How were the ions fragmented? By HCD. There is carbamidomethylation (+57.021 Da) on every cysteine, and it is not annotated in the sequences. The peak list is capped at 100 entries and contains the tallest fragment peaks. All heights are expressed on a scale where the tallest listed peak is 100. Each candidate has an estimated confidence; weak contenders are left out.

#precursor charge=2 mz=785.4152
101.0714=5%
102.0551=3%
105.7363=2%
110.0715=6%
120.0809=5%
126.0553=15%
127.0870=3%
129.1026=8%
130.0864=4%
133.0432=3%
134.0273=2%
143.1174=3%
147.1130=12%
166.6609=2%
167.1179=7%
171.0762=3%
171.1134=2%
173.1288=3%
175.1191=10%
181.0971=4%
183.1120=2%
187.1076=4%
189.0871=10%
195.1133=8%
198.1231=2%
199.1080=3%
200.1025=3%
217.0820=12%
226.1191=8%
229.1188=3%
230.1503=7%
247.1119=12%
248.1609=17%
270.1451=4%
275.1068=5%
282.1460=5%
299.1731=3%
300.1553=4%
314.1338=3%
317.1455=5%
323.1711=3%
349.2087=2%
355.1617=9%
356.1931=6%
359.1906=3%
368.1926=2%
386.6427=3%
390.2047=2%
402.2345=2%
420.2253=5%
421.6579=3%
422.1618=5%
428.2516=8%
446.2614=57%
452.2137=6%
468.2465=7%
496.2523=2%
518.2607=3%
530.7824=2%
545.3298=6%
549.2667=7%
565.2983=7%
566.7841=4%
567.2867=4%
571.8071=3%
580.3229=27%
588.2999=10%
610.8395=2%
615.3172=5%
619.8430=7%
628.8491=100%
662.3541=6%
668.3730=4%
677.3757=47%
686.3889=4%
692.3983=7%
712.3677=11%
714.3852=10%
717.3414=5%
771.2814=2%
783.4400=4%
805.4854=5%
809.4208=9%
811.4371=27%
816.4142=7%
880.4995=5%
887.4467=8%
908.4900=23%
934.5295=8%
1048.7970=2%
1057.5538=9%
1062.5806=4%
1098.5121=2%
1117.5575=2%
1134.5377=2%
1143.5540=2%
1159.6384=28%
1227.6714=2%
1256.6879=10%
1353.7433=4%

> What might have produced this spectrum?
SQ[Deamidated]PPPQEIFVPTTK
Probability: 99%

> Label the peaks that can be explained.
ion	m/z
y11^2+	628.8491
y4	446.2614
y12^2+	677.3757
y10	1159.6384
y10^2+	580.3229
y2	248.1609
y1	147.1130
b2	217.0820
internal PPQEIF	712.3677
y11	1256.6879
a2	189.0871
internal PQEIFV	714.3852
internal PQE	355.1617
y1-H2O	129.1026
internal PQ	226.1191
y4-H2O	428.2516
internal PP	195.1133
y8	934.5295
internal PPPQE	549.2667
y6	692.3983
internal PP-CO	167.1179
internal PPQEI	565.2983
y11-H2O^2+	619.8430
y2-H2O	230.1503
internal PQEI	468.2465
internal PPQE	452.2137
internal PPPQEI	662.3541
y5	545.3298
imm. F	120.0809
internal PTT-H2O	282.1460
internal PQEIF	615.3172
imm. Q	101.0714
y7	805.4854
internal PPPQ	420.2253
internal PT-H2O	181.0971
y1-NH3	130.0864
y12-H2O^2+	668.3730
y9	1062.5806
internal PTT	300.1553
y12	1353.7433
internal PPQ	323.1711
b3	314.1338
internal QEIF	518.2607
imm. E	102.0551
y10-NH3^2+	571.8071
internal PT	199.1080
internal EIF	390.2047
y3	349.2087
internal PT-CO	171.1134
internal PQ-CO	198.1231